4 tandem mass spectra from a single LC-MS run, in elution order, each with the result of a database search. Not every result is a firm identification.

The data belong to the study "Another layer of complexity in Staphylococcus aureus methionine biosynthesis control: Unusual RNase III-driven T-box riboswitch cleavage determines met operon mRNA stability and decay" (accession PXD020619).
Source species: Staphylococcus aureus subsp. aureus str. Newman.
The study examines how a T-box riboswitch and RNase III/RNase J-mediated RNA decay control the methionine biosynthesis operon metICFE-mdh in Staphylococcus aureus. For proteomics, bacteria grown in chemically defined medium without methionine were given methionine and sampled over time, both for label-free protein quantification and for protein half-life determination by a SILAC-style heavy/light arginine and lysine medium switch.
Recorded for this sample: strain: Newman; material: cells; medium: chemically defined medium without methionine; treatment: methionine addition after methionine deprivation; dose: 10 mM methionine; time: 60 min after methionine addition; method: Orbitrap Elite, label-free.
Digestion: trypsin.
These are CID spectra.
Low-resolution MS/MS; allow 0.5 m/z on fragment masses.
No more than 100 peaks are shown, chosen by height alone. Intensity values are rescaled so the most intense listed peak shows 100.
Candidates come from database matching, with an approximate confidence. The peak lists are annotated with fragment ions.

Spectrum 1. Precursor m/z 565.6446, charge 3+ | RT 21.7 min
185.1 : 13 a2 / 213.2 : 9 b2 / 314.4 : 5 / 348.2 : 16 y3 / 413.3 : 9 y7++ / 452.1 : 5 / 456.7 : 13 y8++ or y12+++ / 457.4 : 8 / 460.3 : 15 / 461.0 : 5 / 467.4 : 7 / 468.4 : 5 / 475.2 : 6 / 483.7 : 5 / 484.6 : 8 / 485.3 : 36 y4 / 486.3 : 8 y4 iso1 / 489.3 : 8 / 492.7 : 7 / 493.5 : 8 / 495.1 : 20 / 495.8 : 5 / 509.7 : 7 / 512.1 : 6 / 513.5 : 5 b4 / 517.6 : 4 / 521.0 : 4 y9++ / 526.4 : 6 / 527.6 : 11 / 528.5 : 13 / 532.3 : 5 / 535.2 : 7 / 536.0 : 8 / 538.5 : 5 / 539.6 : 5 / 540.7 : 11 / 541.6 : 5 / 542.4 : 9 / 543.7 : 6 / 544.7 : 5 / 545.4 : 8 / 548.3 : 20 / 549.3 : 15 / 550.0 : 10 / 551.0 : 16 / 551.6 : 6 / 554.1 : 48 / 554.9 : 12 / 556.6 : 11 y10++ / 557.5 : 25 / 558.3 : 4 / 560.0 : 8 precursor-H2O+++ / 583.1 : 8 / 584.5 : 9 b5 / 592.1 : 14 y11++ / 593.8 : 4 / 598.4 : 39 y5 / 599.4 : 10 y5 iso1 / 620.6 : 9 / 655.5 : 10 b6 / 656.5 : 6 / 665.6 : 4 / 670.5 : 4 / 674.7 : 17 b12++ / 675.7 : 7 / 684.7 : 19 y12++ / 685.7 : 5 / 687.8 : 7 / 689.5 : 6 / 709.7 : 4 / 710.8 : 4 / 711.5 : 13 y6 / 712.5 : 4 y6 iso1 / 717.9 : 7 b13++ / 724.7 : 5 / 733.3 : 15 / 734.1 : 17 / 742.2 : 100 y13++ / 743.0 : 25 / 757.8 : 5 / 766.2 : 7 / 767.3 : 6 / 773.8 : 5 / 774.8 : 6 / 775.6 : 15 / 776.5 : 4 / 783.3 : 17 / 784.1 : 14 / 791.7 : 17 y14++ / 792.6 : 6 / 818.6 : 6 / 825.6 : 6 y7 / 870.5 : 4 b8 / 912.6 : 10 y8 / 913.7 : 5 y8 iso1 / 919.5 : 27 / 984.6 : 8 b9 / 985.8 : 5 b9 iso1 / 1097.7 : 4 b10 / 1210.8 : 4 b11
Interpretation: LVDK(cam)AAQSNLIHSNK - favoured; or LVD(cam)KAAQSNLIHSNK - outside chance
Positional isomers that this scan does not fully resolve.

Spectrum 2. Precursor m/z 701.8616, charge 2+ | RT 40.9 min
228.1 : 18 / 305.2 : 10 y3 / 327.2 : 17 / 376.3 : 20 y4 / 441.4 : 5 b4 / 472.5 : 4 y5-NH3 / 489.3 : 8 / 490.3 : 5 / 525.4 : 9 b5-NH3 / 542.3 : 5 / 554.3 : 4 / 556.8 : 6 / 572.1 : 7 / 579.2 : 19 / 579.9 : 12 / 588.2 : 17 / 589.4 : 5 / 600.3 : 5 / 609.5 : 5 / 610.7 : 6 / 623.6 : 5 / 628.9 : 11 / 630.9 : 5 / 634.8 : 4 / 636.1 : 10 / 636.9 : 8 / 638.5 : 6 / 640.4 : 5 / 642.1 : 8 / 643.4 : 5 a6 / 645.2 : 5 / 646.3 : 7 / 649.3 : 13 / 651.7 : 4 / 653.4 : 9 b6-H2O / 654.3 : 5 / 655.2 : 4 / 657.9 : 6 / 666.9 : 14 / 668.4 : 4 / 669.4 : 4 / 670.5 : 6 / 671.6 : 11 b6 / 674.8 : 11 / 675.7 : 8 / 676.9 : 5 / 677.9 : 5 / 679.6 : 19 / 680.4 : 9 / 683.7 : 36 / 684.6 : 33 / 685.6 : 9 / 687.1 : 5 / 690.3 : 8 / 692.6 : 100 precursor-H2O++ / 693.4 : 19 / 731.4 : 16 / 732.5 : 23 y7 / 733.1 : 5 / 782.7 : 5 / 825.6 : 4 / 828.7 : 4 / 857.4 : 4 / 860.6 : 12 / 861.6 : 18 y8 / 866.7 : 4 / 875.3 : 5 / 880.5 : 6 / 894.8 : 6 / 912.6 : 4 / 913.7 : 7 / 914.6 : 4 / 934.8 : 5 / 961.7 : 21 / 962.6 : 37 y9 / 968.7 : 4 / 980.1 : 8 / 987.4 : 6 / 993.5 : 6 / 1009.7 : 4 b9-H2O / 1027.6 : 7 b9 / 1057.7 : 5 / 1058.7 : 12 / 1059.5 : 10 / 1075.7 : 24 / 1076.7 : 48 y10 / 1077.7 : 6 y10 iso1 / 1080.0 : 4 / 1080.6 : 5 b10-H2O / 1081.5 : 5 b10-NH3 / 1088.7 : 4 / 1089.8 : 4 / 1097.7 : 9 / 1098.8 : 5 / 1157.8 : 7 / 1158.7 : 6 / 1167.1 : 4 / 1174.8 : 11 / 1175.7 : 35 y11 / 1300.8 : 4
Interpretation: INVNTEN(deam)QIASAK - uncertain; or INVNTENQ(deam)IASAK - uncertain
Positional isomers that this scan does not fully resolve.
Taxon: Staphylococcus aureus

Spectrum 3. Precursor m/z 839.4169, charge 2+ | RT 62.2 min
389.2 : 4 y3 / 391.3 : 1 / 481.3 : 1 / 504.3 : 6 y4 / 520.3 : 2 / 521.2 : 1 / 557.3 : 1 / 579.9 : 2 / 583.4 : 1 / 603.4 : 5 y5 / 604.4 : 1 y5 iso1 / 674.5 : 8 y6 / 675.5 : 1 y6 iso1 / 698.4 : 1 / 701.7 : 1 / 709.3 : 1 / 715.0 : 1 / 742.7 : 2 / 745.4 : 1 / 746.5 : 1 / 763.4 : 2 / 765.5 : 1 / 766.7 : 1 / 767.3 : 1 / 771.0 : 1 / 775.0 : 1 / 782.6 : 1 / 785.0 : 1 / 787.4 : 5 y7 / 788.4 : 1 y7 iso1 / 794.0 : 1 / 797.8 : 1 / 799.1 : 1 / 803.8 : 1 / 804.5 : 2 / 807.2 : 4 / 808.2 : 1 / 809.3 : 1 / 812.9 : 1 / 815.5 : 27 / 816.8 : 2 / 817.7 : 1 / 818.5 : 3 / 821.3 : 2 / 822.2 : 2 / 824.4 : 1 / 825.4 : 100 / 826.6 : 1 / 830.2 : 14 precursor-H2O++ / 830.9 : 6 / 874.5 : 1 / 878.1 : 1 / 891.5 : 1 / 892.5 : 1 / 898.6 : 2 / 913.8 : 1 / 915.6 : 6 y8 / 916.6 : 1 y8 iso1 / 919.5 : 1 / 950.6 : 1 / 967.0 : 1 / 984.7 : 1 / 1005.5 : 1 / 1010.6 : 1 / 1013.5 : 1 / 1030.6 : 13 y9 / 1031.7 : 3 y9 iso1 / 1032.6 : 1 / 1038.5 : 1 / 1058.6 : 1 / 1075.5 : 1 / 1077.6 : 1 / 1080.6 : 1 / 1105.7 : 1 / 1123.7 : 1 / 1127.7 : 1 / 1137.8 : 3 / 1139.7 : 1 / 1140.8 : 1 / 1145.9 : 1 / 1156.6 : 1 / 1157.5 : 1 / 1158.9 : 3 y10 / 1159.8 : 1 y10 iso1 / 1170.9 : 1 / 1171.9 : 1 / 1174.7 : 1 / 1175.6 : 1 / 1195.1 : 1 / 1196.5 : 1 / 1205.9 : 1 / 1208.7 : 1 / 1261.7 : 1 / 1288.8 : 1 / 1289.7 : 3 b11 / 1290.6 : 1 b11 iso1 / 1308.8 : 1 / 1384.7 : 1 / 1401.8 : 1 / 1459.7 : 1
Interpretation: M(ox)FNE(-h2o)KDQLAVDTLR - probable
PTMs: oxidation on M1 and dehydration on E4
Calculated mass: 1676.8192 Da
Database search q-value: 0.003
Taxon: Staphylococcus aureus
Stretches of unproven order: M1-E4, T12-R14

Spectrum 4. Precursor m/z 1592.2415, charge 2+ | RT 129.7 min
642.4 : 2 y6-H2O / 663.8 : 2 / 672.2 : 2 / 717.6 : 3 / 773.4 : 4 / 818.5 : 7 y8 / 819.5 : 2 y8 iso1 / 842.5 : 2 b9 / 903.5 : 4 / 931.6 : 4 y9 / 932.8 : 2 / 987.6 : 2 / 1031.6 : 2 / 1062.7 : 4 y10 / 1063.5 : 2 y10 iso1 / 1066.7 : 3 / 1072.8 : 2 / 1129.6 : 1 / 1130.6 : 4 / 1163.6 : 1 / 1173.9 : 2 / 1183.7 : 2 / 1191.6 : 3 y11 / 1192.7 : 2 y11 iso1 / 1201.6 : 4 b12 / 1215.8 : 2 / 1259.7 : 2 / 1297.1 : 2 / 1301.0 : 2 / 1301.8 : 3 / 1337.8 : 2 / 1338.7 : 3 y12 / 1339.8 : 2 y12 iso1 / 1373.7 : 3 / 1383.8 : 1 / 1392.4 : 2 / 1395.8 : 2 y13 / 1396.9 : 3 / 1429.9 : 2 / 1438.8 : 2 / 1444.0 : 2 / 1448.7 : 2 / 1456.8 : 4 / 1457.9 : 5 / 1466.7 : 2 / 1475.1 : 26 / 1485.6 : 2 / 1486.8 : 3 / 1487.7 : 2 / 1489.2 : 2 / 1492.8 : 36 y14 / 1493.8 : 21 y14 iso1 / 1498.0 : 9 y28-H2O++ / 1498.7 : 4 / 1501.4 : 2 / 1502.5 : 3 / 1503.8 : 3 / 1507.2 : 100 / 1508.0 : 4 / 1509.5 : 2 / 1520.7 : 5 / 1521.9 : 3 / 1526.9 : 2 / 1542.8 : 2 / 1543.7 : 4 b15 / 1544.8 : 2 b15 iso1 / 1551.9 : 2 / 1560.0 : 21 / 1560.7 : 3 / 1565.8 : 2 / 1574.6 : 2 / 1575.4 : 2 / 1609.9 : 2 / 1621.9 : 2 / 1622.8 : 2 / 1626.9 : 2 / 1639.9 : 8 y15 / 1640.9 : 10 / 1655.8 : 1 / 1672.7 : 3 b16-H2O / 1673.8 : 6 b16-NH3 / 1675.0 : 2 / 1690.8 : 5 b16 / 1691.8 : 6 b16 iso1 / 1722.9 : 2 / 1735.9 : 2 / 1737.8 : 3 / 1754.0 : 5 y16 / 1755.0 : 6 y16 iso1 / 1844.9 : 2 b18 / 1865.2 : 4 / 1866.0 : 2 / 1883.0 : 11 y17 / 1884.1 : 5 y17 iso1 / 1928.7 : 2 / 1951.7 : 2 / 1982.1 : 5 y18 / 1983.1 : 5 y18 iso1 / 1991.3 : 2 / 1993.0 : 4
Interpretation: GIPGGQM(ox)ANTEEVENFPGFEMITGPDLSTK at M+1 - favoured; or GIP(ox)GGQMANTEEVENFPGFEMITGPDLSTK at M+1 - outside chance
Positional isomers that this scan does not fully resolve.
Taxon: Staphylococcus aureus